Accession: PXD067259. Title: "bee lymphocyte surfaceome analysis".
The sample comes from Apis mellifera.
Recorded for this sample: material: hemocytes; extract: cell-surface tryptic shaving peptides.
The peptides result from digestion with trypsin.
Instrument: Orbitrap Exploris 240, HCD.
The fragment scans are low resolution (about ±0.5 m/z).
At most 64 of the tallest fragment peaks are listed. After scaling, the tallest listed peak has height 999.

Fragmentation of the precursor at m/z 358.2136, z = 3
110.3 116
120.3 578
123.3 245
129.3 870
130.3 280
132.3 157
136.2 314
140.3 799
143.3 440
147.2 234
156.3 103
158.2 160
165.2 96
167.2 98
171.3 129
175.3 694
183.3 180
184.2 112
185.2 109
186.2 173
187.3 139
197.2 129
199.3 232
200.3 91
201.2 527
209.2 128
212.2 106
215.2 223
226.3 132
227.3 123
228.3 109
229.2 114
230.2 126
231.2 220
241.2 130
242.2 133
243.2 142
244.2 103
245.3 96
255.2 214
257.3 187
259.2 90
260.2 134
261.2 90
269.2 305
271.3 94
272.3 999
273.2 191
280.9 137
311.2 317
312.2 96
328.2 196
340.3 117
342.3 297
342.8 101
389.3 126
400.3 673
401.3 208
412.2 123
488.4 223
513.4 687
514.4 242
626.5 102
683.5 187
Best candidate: NQFGLIKPR
Certainty: 0.99
Molecular formula: C49H81N15O12 | Backbone bonds with an ion: 7 of 8 | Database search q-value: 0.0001 | Protein match: Apolipophorins (LOC408961, A0A7M7SQ18) | Protein positions: 589-597 | Organism: Apis mellifera | Order not fixed by the main ion series: N1-Q2
Annotated peaks: immonium F = 120.3, y1 = 175.3, a2 or b4-H2O++ = 215.2, b2 = 243.2, y4++ = 257.3, y2 = 272.3, b5++ = 280.9, y6++ = 342.3, y3 = 400.3, y4 = 513.4, y4 isotope = 514.4, y5 = 626.5, y6 = 683.5